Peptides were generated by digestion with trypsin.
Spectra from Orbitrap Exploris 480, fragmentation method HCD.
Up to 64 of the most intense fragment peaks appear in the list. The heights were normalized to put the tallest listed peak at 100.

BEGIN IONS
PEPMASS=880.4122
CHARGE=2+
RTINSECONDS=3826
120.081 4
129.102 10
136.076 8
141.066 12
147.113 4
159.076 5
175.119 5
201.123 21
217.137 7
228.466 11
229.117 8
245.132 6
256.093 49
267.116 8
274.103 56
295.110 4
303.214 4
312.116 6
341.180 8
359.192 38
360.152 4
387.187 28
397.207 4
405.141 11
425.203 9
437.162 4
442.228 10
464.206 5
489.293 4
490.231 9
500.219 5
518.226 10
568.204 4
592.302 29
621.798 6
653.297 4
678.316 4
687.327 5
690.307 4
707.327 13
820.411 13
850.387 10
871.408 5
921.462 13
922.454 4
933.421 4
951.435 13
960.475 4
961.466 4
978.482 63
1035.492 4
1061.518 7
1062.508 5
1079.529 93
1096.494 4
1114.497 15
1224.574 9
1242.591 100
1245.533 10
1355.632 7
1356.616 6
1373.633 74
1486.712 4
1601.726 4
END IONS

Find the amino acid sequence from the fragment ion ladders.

The neutral mass calculated from the precursor m/z 880.4122 and charge 2+ is 1758.810 Da.

The y ladder begins at 19.018 (water plus a proton) and is read from the C-terminus:
y1 147.113: +128.095 = K
y2 303.214: +156.101 = R
y3 489.293: +186.079 = W
y4 592.302: +103.009 = C
y5 707.327: +115.025 = D
y6 820.411: +113.084 = L/I
y7 921.462: +101.051 = T
y8 978.482: +57.020 = G
y9 1079.529: +101.047 = T
y10 1242.591: +163.062 = Y
y11 1373.633: +131.042 = M
y12 1486.712: +113.079 = L/I
Taking the last y ion from MH+ leaves 273.11 = a gap that may be S + W (this step gives no order)

Series: b; read from: N-terminus; start: a proton (1.007):
b2 159.076: +158.069 = a gap that may be A + S, or G + T (this step gives no order)
b3 274.103: +115.027 = D
b4 387.187: +113.084 = L/I
b5 518.226: +131.039 = M

That gives [158.069]DLMYTGTLDCWRK; these steps do not settle the rest. Any L could be I.

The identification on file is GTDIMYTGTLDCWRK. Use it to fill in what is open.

GT weighs 158.069, for the gap of 158.069.
Total: 1758.807 Da calculated, 1758.810 Da from the precursor.

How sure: near certain
Fragment annotation: 147.113 (y1); 303.214 (y2); 489.293 (y3); 592.302 (y4); 707.327 (y5); 820.411 (y6); 921.462 (y7); 978.482 (y8); 1079.529 (y9); 1242.591 (y10); 621.798 (y10^2); 1373.633 (y11); 687.327 (y11^2); 1486.712 (y12); 159.076 (b2); 274.103 (b3); 387.187 (b4); 518.226 (b5); 129.102 (y1-H2O); 690.307 (y5-NH3); 960.475 (y8-H2O); 1061.518 (y9-H2O); 1062.508 (y9-NH3); 1224.574 (y10-H2O); 1355.632 (y11-H2O); 1356.616 (y11-NH3); 678.316 (y11-H2O^2); 141.066 (b2-H2O); 256.093 (b3-H2O); 500.219 (b5-H2O); 359.192 (a4); 490.231 (a5); 871.408 (prec-H2O^2); 201.123 (int DI-CO); 217.137 (int IM-CO); 229.117 (int DI); 245.132 (int IM); 267.116 (int MY-CO); 295.110 (int MY); 136.076 (immonium Y)